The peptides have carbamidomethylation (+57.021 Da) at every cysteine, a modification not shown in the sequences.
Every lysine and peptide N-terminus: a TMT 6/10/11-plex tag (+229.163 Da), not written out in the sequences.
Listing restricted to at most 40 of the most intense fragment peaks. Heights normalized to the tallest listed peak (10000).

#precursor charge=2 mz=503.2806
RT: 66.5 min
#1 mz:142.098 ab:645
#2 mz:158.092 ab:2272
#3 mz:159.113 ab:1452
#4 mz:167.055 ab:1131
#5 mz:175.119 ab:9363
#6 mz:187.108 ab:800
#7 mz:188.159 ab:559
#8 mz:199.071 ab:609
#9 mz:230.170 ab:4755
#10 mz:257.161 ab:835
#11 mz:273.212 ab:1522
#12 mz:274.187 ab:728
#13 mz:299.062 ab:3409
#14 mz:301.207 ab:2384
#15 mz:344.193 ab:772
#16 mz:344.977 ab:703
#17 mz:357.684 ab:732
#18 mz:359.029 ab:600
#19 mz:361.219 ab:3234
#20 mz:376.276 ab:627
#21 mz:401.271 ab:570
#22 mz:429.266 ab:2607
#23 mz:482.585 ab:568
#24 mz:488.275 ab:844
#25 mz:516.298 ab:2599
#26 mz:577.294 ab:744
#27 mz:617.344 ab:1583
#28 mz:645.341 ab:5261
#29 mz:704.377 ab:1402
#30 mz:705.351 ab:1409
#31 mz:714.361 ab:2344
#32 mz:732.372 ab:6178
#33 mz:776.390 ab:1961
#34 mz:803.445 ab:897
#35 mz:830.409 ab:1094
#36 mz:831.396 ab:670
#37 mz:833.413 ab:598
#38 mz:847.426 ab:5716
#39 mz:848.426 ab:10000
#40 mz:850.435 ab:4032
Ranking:
1. AQSESVR (prob. 0.99)
Mods: only the fixed ones; Error: +1.3 ppm; Explained intensity: 60%; Cleavages seen: 6 of 6; Taxon: Homo sapiens; Precursor neutral mass: 1004.547 Da
Peak labels: y1-17 158.092, int. SV-28 159.113, y1 175.119, int. SV 187.108, cleaved tag 230.170, y2-17 257.161, a1 273.212, y2 274.187, b1 301.207, y3-17 344.193, y3 361.219, a2 401.271, b2 429.266, b3 516.298, y5 577.294, a4 617.344, b4 645.341, a5 704.377, y6 705.351, b5-18 714.361, b5 732.372

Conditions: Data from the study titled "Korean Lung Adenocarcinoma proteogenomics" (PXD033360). Origin (species): Homo sapiens. Sample conditions: material: lung tissue; clinical group: never-smoker lung adenocarcinoma without EGFR or ALK alteration; extract: tryptic peptides, high-pH reversed-phase fraction, global proteome; fraction: 12. Proteins were digested with trypsin. How were the spectra acquired? On Q Exactive, using HCD.